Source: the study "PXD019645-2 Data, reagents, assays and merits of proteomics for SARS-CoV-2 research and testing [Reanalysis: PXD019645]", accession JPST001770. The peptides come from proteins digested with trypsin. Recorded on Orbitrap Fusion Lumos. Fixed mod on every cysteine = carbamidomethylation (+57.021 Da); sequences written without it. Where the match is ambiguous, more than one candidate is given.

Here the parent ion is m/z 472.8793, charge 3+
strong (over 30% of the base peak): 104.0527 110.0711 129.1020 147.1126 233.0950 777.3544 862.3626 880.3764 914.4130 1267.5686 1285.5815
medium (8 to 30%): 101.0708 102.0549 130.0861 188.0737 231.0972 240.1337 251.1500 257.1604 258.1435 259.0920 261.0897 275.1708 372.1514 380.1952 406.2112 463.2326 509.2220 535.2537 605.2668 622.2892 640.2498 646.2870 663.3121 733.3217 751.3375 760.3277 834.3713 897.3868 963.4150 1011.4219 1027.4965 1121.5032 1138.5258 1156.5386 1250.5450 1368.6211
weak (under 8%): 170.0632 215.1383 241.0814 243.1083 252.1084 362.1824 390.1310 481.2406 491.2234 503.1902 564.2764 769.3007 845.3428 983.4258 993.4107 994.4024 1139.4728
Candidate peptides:
1. MEELHNQEMQK (confident, 99%)
PTMs: none
Elemental formula: C57H93N17O21S2
Monoisotopic mass: 1415.6173 Da
Error: -0.9 ppm
Bond coverage: 10 of 10
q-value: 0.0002
Measured neutral mass: 1415.616 Da
Residues the ladder does not order: none
Ions assigned: 147.1126 y1, 275.1708 y2, 406.2112 y3, 535.2537 y4, 663.3121 y5, 777.3544 y6, 914.4130 y7, 1027.4965 y8, 1156.5386 y9, 1285.5815 y10, 261.0897 b2, 390.1310 b3, 1011.4219 b8, 129.1020 y1-H2O, 130.0861 y1-NH3, 257.1604 y2-H2O, 258.1435 y2-NH3, 646.2870 y5-NH3, 760.3277 y6-NH3, 897.3868 y7-NH3, 1138.5258 y9-H2O, 1267.5686 y10-H2O, 993.4107 b8-H2O, 233.0950 a2, 983.4258 a8, 231.0972 int(EE-CO), 241.0814 int(EE-H2O), 243.1083 int(NQ), 251.1500 int(LH), 252.1084 int(HN), 259.0920 int(EE), 362.1824 int(ELH-H2O), 372.1514 int(NQE), 380.1952 int(ELH), 503.1902 int(NQEM), 101.0708 imm. Q, 102.0549 imm. E, 104.0527 imm. M, 110.0711 imm. H